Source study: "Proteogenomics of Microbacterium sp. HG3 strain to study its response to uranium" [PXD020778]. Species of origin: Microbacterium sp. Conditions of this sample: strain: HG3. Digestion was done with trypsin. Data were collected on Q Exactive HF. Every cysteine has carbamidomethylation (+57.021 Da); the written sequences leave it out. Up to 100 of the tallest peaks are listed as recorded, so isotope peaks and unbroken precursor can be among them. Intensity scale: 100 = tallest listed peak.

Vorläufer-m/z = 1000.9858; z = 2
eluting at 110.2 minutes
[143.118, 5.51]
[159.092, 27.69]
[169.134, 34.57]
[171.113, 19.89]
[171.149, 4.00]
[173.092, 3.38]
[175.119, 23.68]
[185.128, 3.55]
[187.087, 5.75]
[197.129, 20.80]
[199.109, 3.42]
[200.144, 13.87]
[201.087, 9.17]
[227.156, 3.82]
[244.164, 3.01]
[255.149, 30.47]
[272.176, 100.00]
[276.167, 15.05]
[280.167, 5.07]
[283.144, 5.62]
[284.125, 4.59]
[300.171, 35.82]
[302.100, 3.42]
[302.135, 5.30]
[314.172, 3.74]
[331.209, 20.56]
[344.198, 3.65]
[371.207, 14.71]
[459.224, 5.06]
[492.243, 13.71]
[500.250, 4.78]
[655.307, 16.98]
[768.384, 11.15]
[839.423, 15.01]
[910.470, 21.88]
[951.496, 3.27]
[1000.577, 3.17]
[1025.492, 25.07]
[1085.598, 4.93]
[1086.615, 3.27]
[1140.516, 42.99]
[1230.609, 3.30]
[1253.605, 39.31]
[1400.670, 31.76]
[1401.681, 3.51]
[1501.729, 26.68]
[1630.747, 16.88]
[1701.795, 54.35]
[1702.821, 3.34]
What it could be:
1. WIAETFLDDAALYSETR, 0.99
Formula: C91H133N21O30; Calculated monoisotopic mass: 1999.9527 Da; Explained intensity: 74%
Labelled peaks: 159.092 -> imm(W); 173.092 -> AE-CO internal; 175.119 -> y1+; 185.128 -> IA internal; 201.087 -> AE internal; 272.176 -> a2+; 276.167 -> y2+; 284.125 -> AET-H2O internal; 300.171 -> b2+; 302.100 -> DDA internal; 302.135 -> AET internal; 314.172 -> IAE internal; 371.207 -> b3+; 492.243 -> y4+; 500.250 -> b4+; 655.307 -> y5+; 768.384 -> y6+; 839.423 -> y7+; 910.470 -> y8+; 1025.492 -> y9+; 1140.516 -> y10+; 1253.605 -> y11+; 1400.670 -> y12+; 1401.681 -> y12+ iso1; 1501.729 -> y13+; 1630.747 -> y14+; 1701.795 -> y15+